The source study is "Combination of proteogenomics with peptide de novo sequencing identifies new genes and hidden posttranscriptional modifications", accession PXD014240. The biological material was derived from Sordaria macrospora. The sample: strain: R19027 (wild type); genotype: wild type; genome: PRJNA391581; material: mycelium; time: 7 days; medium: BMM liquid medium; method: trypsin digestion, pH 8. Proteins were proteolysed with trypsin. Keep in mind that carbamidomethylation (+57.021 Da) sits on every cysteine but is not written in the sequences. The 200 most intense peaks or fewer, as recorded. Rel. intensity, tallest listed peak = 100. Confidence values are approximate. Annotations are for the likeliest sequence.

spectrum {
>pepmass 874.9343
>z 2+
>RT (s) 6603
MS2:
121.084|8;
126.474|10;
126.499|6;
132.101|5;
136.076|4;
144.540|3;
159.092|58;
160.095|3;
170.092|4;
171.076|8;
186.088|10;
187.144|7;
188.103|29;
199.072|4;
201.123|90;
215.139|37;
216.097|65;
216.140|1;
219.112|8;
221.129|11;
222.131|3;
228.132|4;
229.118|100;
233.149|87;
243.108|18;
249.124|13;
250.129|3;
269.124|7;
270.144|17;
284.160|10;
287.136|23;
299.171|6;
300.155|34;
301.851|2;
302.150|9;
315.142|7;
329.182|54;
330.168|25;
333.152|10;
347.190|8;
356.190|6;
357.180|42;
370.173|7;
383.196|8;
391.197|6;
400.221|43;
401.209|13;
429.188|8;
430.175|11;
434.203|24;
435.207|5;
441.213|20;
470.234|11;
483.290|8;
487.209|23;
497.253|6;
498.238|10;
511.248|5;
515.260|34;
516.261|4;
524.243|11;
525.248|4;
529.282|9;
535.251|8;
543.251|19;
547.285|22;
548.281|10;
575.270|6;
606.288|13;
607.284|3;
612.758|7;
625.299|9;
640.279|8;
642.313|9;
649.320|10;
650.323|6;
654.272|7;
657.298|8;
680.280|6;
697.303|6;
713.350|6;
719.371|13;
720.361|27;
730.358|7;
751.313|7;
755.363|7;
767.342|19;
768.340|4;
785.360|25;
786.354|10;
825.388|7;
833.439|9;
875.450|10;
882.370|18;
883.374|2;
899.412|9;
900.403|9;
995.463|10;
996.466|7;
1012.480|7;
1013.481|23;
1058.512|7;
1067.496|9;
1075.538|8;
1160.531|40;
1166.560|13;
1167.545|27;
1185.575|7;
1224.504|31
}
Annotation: y1 +L = 132.101 | y2 +T = 233.149 | y3 +N = 347.190 | b2 +DL = 229.118 | b3 +A = 300.155 | b4 +G = 357.180 | b5 +W = 543.251 | b6 +N = 657.298 | b7 +Q = 785.360 | b9 +NL = 1012.480 | y2-18 = 215.139 | y3-18 = 329.182 | y3-17 = 330.168 | y4-18 = 400.221 | y5-18 = 547.285 | y6-17 = 649.320 | y7-18 = 719.371 | y7-17 = 720.361 | y8-17 = 833.439 | y10-17 = 1075.538 | b6-17 = 640.279 | b7-18 = 767.342 | b8-17 = 882.370 | b9-17 = 995.463 | b11-18 = 1166.560 | b11-17 = 1167.545 | a2 = 201.123 | a5 = 515.260 | AN internal = 186.088 | NT-28 internal = 188.103 | NT internal = 216.097 | FA internal = 219.112 | TF-28 internal = 221.129 | NL internal = 228.132 | NQ internal = 243.108 | TF internal = 249.124 | ANT-18 internal = 269.124 | ANT internal = 287.136 | NLA internal = 299.171 | AGW internal = 315.142 | FAN internal = 333.152 | QNL internal = 356.190 | ATFA internal = 391.197 | WNQ internal = 429.188 | TFAN internal = 434.203 | NQNL internal = 470.234 | immonium W = 159.092 | immonium W isotope = 160.095 | y2-18 isotope = 216.140 | TF-28 internal isotope = 222.131 | TF internal isotope = 250.129 | TFAN internal isotope = 435.207 | a5 isotope = 516.261 | y6-17 isotope = 650.323 | b7-18 isotope = 768.340 | b8-17 isotope = 883.374 | b9-17 isotope = 996.466
Likeliest peptide: DLAGWNQNLATFANTL 99%
Mods: none | Formula: C78H117N21O25 | Calculated mass: 1747.8529 Da | From protein: Rhamnogalacturonase A/B/Epimerase-like pectate lyase domain-containing protein (SMACR_09111, A0A8S8ZIC8) | Protein positions: 816-831 | Peptide ends: one end was not made by the enzyme | Order not fixed by the main ion series: D1-L2, N8-L9, A10-A13